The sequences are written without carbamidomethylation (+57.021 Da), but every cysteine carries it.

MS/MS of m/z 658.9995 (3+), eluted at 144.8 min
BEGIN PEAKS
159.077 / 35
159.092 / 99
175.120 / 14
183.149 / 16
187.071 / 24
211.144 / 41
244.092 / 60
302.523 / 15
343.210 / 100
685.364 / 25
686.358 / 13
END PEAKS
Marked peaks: 159.077 a2+, 159.092 immonium W, 175.120 y1+, 183.149 int PL-CO, 187.071 b2+, 211.144 int PL, 244.092 b3+, 343.210 y3+, 685.364 y7+
Hits: {"DAGAPLVFWFWGGIDPAR": "90%"}
Monoisotopic mass: 1973.9788 Da | Precursor mass error: -1.1 ppm | Share of listed intensity explained: 94% | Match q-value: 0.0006 | Order taken from the database: D1-A2, A4-W11, G12-D15, P16-A17

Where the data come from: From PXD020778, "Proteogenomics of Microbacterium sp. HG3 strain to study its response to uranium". The sample comes from Microbacterium sp. Sample conditions: strain: HG3. Cleavage enzyme: trypsin. MS instrument: Q Exactive HF.